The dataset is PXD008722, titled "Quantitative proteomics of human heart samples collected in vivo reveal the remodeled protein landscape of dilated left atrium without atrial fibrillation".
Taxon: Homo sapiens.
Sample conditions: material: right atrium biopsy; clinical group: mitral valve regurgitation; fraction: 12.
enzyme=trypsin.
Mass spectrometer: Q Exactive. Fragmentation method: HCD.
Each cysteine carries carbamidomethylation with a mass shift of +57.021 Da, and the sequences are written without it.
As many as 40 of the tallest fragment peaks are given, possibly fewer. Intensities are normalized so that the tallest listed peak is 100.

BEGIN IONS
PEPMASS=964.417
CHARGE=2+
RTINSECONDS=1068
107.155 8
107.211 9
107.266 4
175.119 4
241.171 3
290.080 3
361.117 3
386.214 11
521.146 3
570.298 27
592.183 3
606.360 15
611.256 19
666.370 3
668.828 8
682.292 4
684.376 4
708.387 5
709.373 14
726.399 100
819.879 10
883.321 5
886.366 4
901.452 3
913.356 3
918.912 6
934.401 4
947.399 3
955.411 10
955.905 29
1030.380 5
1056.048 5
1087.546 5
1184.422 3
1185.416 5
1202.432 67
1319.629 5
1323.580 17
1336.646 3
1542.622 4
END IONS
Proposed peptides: {"CEACAPGHFGDPSRPGGR": "99%"}
Theoretical neutral mass: 1926.8213 Da | Matched intensity: 71% | Bonds covered: 9 of 17 | Source protein: Laminin subunit beta-2 (LAMB2, P55268) | Location: 965-982 | Taxon: Homo sapiens
Peak annotations: 726.399 y7; 1202.432 b11; 955.905 precursor-NH3++; 611.256 int(PGHFGD); 709.373 y7-NH3; 386.214 y4; 955.411 precursor-H2O++; 819.879 y16++; 668.828 y13++; 708.387 y7-H2O; 1030.380 b9; 883.321 b8; 1319.629 y13-NH3; 175.119 y1; 1542.622 b14; 1336.646 y13; 592.183 b5; 290.080 b2; 361.117 b3; 521.146 b4; 1184.422 b11-H2O